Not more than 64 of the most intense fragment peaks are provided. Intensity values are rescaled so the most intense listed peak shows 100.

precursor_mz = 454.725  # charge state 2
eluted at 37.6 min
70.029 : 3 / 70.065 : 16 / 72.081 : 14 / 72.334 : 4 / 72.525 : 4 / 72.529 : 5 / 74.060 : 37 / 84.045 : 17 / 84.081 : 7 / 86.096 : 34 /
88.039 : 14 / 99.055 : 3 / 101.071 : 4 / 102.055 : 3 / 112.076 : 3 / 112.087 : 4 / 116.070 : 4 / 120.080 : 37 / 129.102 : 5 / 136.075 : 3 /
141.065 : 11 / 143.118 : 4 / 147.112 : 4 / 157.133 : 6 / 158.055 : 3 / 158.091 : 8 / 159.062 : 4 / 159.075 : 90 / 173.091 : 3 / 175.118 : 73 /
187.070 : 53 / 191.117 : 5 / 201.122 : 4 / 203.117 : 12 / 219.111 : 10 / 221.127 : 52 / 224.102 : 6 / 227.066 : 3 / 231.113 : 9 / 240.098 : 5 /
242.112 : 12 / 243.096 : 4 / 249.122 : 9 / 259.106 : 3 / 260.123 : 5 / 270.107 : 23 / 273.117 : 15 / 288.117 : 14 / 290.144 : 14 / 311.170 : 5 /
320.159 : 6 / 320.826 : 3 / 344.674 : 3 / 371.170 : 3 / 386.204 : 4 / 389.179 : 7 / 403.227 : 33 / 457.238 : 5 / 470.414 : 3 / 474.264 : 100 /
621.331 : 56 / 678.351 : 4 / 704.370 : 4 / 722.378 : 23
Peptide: DATFAIDR
Assignment confidence: 0.99
Close rivals: none
Calculated mass: 907.4399 Da; Share of listed intensity explained: 79%; Bonds covered: 6 of 7; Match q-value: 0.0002; Organism: Nitrospira moscoviensis; Precursor neutral mass: 907.435 Da; Order not fixed by the main ion series: D1-A2
Explained peaks:
Imm-T	74.060
Imm-L/I	86.096
a1	88.039
Imm-R-NH3	112.087
Imm-F	120.080
y1-NH3	158.091
a2	159.075
int(AT)	173.091
y1	175.118
b2	187.070
int(FA-CO)	191.117
int(FA)	219.111
int(TF-CO)	221.127
int(TF-H2O)	231.113
int(TF)	249.122
a3	260.123
b3-H2O	270.107
y2-NH3	273.117
b3	288.117
y2	290.144
y5++	311.170
int(ATF)	320.159
y3-NH3	386.204
y3	403.227
y4-NH3	457.238
y4	474.264
y5	621.331
y6-H2O	704.370
y6	722.378

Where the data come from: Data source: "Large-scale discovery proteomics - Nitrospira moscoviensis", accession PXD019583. The sample analysed here came from Nitrospira moscoviensis. Conditions of this sample: run type: fraction series; strain: M-1; genome: NZ_CP011801.1; material: cells; medium: NOB mineral salts medium with nitrite; setting: membrane bioreactor, steady state; extract: soluble protein fraction, high pH reversed-phase fractionated; fraction: high pH fraction 2. Digestion: trypsin. The instrument was Q Exactive.